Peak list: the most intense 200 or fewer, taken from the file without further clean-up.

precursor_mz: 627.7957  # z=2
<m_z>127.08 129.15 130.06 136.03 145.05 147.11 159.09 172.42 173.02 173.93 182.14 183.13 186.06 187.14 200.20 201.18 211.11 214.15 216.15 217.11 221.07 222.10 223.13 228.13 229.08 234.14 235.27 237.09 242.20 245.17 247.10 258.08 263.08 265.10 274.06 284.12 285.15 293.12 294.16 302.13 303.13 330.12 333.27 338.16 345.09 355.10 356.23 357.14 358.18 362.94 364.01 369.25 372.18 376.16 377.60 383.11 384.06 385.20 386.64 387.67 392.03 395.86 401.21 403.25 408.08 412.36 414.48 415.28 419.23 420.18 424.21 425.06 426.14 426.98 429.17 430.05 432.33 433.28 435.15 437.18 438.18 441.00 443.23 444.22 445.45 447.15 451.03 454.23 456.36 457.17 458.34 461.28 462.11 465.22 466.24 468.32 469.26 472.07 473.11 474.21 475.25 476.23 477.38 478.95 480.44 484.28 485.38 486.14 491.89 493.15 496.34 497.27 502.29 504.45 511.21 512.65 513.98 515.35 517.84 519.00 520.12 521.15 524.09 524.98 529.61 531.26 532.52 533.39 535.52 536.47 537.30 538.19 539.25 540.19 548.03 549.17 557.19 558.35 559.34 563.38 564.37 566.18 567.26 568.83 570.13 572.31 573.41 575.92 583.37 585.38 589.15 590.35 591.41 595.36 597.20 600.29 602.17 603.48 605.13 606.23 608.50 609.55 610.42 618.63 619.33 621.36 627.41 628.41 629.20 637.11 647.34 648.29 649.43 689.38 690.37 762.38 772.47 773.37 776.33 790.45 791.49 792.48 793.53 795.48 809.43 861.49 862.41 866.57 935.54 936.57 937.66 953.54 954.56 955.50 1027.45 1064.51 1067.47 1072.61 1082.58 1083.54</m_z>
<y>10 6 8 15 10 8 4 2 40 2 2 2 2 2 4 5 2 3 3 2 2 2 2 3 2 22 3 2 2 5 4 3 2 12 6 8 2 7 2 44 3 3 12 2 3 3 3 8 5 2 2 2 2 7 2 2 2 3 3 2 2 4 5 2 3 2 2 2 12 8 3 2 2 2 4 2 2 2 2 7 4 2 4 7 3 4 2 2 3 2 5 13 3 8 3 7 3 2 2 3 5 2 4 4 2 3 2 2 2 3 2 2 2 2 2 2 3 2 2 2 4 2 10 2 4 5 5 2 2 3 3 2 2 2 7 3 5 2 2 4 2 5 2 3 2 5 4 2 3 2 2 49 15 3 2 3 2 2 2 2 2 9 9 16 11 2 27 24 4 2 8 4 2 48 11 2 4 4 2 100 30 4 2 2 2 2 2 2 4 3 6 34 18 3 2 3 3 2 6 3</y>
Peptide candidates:
  GDEYTVEQVSK: 0.99
PTMs: none | Calculated mass: 1253.5776 Da | Mass error: -0.6 ppm | Matched intensity: 51% | Bond coverage: 9 of 10 | Measured neutral mass: 1253.577 Da | Residues whose order the peaks leave open: G1-D2
Annotated peaks:
* 790.45 = y7
* 590.35 = y5
* 689.38 = y6
* 302.13 = b3
* 173.02 = b2
* 953.54 = y8
* 791.49 = y7 isotope
* 234.14 = y2
* 954.56 = y8 isotope
* 618.63 = precursor-H2O 2+
* 136.03 = imm(Y)
* 591.41 = y5 isotope
* 461.28 = y4
* 333.27 = y3
* 690.37 = y6 isotope
* 145.05 = a2
* 147.11 = y1
* 130.06 = y1-NH3
* 647.34 = b6-H2O
* 284.12 = b3-H2O
* 465.22 = b4
* 437.18 = a4
* 1082.58 = y9
* 129.15 = y1-H2O
* 572.31 = y5-H2O
* 566.18 = b5
* 447.15 = b4-H2O
* 772.47 = y7-H2O
* 443.23 = y4-H2O
* 648.29 = b6-H2O isotope
* 935.54 = y8-H2O
* 1083.54 = y9 isotope
* 216.15 = y2-H2O
* 462.11 = y4 isotope
* 466.24 = b4 isotope
* 1064.51 = y9-H2O
* 776.33 = b7-H2O
* 567.26 = b5 isotope

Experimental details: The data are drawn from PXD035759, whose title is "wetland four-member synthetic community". Sample conditions: organism: Ruminiclostridium cellulolyticum + Desulfovibrio vulgaris + Methanospirillum hungatei + Methanosaeta concilii; strain: H10 + Hildenborough + JF-1 + GP6; material: cells (quad-culture cell pellet); medium: modified VM medium with 10 g/L cellulose. Proteins were proteolysed with trypsin. Data were collected with HCD fragmentation on LTQ Orbitrap Elite. Fragment masses are of low resolution, good to about 0.5 m/z.